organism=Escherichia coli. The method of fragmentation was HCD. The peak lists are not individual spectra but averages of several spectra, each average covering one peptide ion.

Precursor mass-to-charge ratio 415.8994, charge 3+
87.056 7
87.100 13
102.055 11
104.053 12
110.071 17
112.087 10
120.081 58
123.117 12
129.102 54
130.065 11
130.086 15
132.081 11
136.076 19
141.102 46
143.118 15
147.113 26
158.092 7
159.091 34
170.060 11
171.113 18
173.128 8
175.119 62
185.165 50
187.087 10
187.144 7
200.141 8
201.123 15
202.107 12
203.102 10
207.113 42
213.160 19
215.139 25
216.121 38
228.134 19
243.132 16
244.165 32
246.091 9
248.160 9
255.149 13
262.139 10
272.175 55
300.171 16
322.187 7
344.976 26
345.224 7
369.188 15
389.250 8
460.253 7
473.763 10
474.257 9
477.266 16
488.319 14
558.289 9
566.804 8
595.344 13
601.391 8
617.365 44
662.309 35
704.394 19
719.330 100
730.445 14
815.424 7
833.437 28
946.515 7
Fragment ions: 87.056 Imm-N | 102.055 Imm-E | 129.102 y1-H2O | 130.086 y1-NH3 | 147.113 y1 | 159.091 Imm-W | 262.139 y2 | 272.175 a2 | 300.171 b2 | 473.763 y8 2+ | 474.257 y8 2+ M+1 | 477.266 y4 | 558.289 y9-NH3 2+ | 566.804 y9 2+ | 704.394 y6 | 815.424 y7-H2O | 833.437 y7 | 946.515 y8
Candidate: IWIENLSKDK (99%)
Chemical formula: C57H92N14O17
Share of listed intensity explained: 26%
Bonds covered: 7 of 9
Species: Escherichia coli